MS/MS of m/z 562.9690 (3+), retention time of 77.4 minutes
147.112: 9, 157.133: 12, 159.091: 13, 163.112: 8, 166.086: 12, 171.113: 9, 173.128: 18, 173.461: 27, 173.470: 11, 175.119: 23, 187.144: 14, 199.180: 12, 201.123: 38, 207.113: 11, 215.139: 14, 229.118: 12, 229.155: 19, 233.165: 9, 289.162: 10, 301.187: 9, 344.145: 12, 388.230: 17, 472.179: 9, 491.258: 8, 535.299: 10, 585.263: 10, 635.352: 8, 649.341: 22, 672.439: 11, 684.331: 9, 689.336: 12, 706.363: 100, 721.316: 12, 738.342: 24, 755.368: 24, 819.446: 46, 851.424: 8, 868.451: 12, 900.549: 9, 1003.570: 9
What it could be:
1. NNNELVAILGNFVNR	99%
Mods: none | Precursor mass error: +0.2 ppm | Share of listed intensity explained: 54% | Bonds covered: 11 of 14 | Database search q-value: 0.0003 | Order not shown by the fragments: N1-E4
Annotated peaks:
171.113: VA internal
175.119: y(1)+
289.162: y(2)+
388.230: y(3)+
472.179: b(4)+
535.299: y(4)+
585.263: b(5)+
649.341: y(5)+
684.331: b(6)+
689.336: y(6)-NH3+
706.363: y(6)+
738.342: b(7)-NH3+
755.368: b(7)+
819.446: y(7)+
851.424: b(8)-NH3+
868.451: b(8)+
1003.570: y(9)+

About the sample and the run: The sample: organism: mouse gut microbiome with Escherichia coli spike-in; material: feces peptides spiked with E. coli peptides; treatment: 13C-labeled E. coli peptide spike-in; dose: 2 atom% 13C. The enzyme used for digestion was trypsin. How were the spectra acquired? On Orbitrap Fusion, using HCD.